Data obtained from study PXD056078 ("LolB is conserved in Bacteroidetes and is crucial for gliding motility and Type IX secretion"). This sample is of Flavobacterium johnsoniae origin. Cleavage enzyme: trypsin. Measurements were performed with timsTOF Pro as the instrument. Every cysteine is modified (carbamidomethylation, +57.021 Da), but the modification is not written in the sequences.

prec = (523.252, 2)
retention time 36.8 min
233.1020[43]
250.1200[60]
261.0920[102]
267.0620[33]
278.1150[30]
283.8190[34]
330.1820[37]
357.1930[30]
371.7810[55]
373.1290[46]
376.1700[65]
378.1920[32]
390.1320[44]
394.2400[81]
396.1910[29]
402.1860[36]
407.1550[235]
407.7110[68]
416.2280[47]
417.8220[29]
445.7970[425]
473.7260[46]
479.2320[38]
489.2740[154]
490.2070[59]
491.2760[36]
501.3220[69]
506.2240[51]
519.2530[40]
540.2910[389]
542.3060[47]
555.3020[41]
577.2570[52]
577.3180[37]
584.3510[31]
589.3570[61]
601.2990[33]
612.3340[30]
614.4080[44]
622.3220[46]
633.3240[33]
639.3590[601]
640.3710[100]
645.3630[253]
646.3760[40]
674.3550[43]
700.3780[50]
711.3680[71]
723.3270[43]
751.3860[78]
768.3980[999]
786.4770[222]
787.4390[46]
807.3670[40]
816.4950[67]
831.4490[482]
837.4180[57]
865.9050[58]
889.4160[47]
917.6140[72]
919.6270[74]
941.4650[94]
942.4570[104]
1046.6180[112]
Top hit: NYEVFFAR
Confidence: more likely than not
Neutral mass: 1044.489 Da
Assignments: 540.2910 y4, 639.3590 y5, 768.3980 y6, 278.1150 b2, 407.1550 b3, 506.2240 b4, 390.1320 b3-NH3, 250.1200 a2